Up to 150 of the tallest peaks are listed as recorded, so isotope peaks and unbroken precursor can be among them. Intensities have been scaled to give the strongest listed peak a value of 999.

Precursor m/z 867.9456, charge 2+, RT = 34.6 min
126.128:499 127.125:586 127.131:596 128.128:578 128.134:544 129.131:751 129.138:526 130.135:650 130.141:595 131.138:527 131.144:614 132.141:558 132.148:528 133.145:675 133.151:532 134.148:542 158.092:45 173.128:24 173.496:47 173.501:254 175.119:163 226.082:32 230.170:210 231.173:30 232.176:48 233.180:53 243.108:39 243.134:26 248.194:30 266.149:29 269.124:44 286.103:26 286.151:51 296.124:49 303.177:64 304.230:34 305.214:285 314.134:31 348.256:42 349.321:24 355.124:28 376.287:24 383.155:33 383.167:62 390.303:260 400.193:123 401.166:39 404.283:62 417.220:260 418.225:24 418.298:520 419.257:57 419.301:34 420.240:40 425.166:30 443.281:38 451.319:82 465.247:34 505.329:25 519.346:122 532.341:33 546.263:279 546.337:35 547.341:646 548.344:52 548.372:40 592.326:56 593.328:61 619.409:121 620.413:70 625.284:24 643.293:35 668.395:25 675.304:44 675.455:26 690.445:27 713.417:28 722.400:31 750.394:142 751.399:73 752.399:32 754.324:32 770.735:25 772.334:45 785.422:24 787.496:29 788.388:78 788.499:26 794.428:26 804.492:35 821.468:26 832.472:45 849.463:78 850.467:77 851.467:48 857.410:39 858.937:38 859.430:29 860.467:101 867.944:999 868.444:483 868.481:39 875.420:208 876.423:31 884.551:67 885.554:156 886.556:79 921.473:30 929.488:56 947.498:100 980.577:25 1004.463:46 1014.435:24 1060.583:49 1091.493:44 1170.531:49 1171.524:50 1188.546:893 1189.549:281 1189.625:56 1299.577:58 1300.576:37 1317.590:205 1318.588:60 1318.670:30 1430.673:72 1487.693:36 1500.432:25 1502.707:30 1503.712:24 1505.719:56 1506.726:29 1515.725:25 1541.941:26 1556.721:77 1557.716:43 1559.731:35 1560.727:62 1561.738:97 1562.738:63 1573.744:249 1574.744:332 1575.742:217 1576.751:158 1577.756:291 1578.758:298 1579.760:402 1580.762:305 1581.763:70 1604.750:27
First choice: (tmtpro)-LEPSESLEENQR 99%
Modifications: a TMTpro tag on the N-terminus
Chemical formula: C66[13C]7H120N18[15N]2O28
Intensity explained: 73%
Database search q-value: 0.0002
Source protein: Neurofibromin (Nf1, P97526)
Protein's organism: Rattus norvegicus
Observed mass: 1733.877 Da
Order not shown by the fragments: none
Annotation:
126.128,tag reporter
127.125,tag reporter
127.131,tag reporter
128.128,tag reporter
128.134,tag reporter
129.131,tag reporter
129.138,tag reporter
130.135,tag reporter
130.141,tag reporter
131.138,tag reporter
131.144,tag reporter
132.141,tag reporter
132.148,tag reporter
133.145,tag reporter
133.151,tag reporter
134.148,tag reporter
158.092,y1-NH3
175.119,y1
243.108,int NQ
243.134,int LE
286.151,y2-NH3
296.124,int EPS-H2O
303.177,y2
305.214,tag ion
314.134,int EPS
390.303,a1
400.193,y3-NH3
401.166,int PSES
417.220,y3
418.225,y3 M+1
418.298,b1
419.301,b1 M+1
519.346,a2
546.263,y4
547.341,b2
548.344,b2 M+1
643.293,int PSESLE
675.304,y5
713.417,b4-H2O
788.388,y6
832.472,a5
857.410,y7-H2O
858.937,precursor-H2O^2+
860.467,b5
867.944,precursor^2+
868.444,precursor^2+ M+1
875.420,y7
876.423,y7 M+1
929.488,b6-H2O
947.498,b6
1004.463,y8
1060.583,b7
1091.493,y9
1170.531,y10-H2O
1171.524,y10-NH3
1188.546,y10
1189.549,y10 M+1
1189.625,b8
1299.577,y11-H2O
1300.576,y11-H2O M+1
1317.590,y11
1318.588,y11 M+1
1318.670,b9

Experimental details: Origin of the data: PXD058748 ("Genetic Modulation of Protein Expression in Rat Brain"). The material is from Rattus norvegicus. Sample conditions: material: whole brain. The digest was prepared with trypsin. Fragmentation was carried out by HCD, with Orbitrap Fusion as the instrument.